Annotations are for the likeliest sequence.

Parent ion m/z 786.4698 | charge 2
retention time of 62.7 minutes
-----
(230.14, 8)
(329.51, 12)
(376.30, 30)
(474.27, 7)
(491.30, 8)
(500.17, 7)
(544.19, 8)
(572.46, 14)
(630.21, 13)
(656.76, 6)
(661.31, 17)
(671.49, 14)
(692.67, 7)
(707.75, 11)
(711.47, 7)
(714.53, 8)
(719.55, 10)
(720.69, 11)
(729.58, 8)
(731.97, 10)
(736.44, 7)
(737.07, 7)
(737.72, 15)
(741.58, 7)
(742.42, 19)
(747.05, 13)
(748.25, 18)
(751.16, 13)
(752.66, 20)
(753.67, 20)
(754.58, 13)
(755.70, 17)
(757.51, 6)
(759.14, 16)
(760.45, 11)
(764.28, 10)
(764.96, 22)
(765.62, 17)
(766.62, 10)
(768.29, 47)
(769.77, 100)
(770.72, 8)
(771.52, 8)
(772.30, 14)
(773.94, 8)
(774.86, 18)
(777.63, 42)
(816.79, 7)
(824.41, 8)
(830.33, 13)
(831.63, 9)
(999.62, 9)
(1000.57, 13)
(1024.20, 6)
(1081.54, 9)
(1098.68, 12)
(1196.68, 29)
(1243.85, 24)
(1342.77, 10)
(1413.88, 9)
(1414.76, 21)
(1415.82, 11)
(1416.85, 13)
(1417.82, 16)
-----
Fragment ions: 474.27 y4 | 630.21 y6 | 729.58 y7 | 830.33 y8 | 1000.57 y9 | 1243.85 y11 | 572.46 b3 | 742.42 b4 | 999.62 b7 | 1098.68 b8 | 711.47 y7-18 | 1081.54 b8-17 | 544.19 a3 | 714.53 a4 | 777.63 precursor-18^2+
Candidate sequences:
1) (tmt)-VNEK(ac)TVGVIVSR (confidence 99%)
Formula: C66[13C]4H123N18[15N]O21
Share of listed intensity explained: 22%
Backbone bonds with an ion: 7 of 11
From protein: Transcription factor 20 (TCF20, Q9UGU0)
Position in protein: 599-610
Measured neutral mass: 1570.925 Da
Order not fixed by the main ion series: N2-E3, I9-R12

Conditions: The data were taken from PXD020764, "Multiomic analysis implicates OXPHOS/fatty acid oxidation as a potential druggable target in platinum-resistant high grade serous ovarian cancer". The sample was prepared from Homo sapiens. Sample conditions: material: cells; health: high grade serous ovarian cancer; extract: acetyl-lysine peptide enrichment (acetylome); multiplexed conditions: cell line pairs (platinum-sensitive and resistant), carboplatin 8 h, 24 h or vehicle, plus bridge channel. Protease: trypsin. Fragmentation by CID; spectra measured on Orbitrap Fusion. The fragment scans are low resolution (about ±0.5 m/z).